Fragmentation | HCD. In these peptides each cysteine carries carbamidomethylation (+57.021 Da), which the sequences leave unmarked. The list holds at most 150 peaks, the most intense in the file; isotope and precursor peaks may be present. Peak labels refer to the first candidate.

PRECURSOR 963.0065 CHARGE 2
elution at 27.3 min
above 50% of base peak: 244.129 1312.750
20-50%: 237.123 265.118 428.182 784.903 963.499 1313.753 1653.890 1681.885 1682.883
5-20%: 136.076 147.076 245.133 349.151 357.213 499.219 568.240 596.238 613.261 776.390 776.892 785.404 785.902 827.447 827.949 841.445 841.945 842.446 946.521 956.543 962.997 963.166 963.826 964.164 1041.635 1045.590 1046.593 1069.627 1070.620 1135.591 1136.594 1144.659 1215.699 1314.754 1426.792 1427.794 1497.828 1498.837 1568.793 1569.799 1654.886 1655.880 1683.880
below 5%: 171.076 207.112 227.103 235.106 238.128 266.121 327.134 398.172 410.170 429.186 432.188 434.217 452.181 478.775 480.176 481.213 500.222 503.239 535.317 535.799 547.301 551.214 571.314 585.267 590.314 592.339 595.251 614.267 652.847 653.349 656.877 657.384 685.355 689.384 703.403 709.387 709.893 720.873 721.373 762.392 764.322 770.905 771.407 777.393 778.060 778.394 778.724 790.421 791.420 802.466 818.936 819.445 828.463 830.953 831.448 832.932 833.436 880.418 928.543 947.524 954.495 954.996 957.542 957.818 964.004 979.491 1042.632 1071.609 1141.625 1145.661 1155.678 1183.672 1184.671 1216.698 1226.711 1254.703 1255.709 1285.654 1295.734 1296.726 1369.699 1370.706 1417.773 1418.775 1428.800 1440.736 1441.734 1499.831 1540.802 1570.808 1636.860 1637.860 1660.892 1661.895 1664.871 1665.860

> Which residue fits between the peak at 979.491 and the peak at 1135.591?
The distance between the peaks is 156.100, which fits the residue mass of arginine (R), 156.101.

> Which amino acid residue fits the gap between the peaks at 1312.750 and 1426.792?
Observed difference: 114.042. Matching residue: asparagine (N). Residue mass: 114.043.

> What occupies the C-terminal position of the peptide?
Q, that is, glutamine.

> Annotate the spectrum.
136.076 (immonium Y), 147.076 (y(1)), 207.112 (internal YA-CO), 227.103 (y(2)-NH3), 235.106 (internal YA), 237.123 (a(2)), 238.128 (a(2) isotope), 244.129 (y(2)), 245.133 (y(2) isotope), 265.118 (b(2)), 266.121 (b(2) isotope), 327.134 (internal YY), 349.151 (internal YAN), 357.213 (y(3)), 398.172 (internal YYA), 410.170 (b(3)-H2O), 428.182 (b(3)), 429.186 (b(3) isotope), 434.217 (internal PHAQ), 481.213 (b(4)-H2O), 499.219 (b(4)), 500.222 (b(4) isotope), 547.301 (internal PHAQI), 585.267 (a(5)), 595.251 (b(5)-H2O), 596.238 (b(5)-NH3), 613.261 (b(5)), 614.267 (b(5) isotope), 656.877 (y(12)++), 657.384 (y(12)++ isotope), 685.355 (b(12)++), 720.873 (b(13)++), 721.373 (b(13)++ isotope), 764.322 (b(7)-NH3), 776.390 (b(14)-NH3++), 776.892 (b(14)-NH3++ isotope), 777.393 (b(14)-NH3++ 2nd isotope), 784.903 (b(14)++), 785.404 (b(14)++ isotope), 785.902 (b(14)++ 2nd isotope), 790.421 (y(7)), 791.420 (y(7) isotope), 830.953 (y(15)++), 831.448 (y(15)++ isotope), 832.932 (b(15)-NH3++), 833.436 (b(15)-NH3++ isotope), 841.445 (b(15)++), 841.945 (b(15)++ isotope), 842.446 (b(15)++ 2nd isotope), 880.418 (b(8)), 946.521 (y(8)), 947.524 (y(8) isotope), 954.495 (precursor-NH3++), 954.996 (precursor-NH3++ isotope), 979.491 (b(9)), 1045.590 (y(9)), 1046.593 (y(9) isotope), 1135.591 (b(10)), 1136.594 (b(10) isotope), 1144.659 (y(10)), 1145.661 (y(10) isotope), 1215.699 (y(11)), 1216.698 (y(11) isotope), 1295.734 (y(12)-NH3), 1296.726 (y(12)-NH3 isotope), 1312.750 (y(12)), 1313.753 (y(12) isotope), 1314.754 (y(12) 2nd isotope), 1369.699 (b(12)), 1370.706 (b(12) isotope), 1426.792 (y(13)), 1427.794 (y(13) isotope), 1428.800 (y(13) 2nd isotope), 1440.736 (b(13)), 1441.734 (b(13) isotope), 1497.828 (y(14)), 1498.837 (y(14) isotope), 1499.831 (y(14) 2nd isotope), 1540.802 (a(14)), 1568.793 (b(14)), 1569.799 (b(14) isotope), 1570.808 (b(14) 2nd isotope), 1653.890 (a(15)), 1654.886 (a(15) isotope), 1655.880 (a(15) 2nd isotope), 1660.892 (y(15)), 1661.895 (y(15) isotope), 1681.885 (b(15)), 1682.883 (b(15) isotope), 1683.880 (b(15) 2nd isotope)

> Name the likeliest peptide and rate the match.
TYYANPAVVRPHAQIPQ
Chance of being right: 0.99

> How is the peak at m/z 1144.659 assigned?
Assignment for m/z 1144.659: y(10), i.e. the last 10 residues (VVRPHAQIPQ), charge 1+.